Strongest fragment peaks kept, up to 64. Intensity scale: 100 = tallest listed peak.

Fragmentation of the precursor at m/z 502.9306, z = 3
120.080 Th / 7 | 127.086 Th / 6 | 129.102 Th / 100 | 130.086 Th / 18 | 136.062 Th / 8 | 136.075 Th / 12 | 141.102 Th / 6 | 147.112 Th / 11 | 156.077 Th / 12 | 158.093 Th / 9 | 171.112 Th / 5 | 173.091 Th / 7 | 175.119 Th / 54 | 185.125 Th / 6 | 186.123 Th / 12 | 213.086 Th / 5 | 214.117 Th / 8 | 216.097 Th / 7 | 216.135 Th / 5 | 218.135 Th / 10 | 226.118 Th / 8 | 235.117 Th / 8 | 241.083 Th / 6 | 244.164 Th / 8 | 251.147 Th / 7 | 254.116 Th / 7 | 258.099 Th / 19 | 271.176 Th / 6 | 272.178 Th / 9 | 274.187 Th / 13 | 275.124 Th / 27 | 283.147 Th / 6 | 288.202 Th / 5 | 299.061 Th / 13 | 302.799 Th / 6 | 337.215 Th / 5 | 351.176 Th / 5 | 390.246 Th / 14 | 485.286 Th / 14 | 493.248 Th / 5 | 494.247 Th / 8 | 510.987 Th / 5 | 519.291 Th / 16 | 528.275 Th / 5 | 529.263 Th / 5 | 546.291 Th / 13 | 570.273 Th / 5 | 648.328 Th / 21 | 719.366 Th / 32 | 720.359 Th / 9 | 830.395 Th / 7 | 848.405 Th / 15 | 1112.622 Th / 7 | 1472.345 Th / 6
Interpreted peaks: 158.093 -> y1-NH3; 175.119 -> y1; 251.147 -> y4-H2O++; 351.176 -> y6-H2O++; 390.246 -> y3; 519.291 -> y4; 528.275 -> b5-H2O; 529.263 -> b5-NH3; 546.291 -> b5; 648.328 -> y5; 719.366 -> y6; 830.395 -> y7-H2O; 848.405 -> y7
Ranked matches:
1) KTTSQLEAEESKR [99%]
PTMs: none
Molecular formula: C61H107N19O25
Theoretical neutral mass: 1505.7686 Da
Precursor error: +0.9 ppm
Intensity explained: 31%
Backbone bonds with an ion: 7 of 12
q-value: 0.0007
Order not fixed by the main ion series: K1-Q5, S11-K12

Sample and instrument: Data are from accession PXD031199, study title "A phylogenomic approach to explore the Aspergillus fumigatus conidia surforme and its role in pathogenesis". Sample details: material: conidial surface peptides (trypsin shaving); medium: potato dextrose agar. Digest: trypsin. Tandem mass spectra were obtained on Q Exactive HF.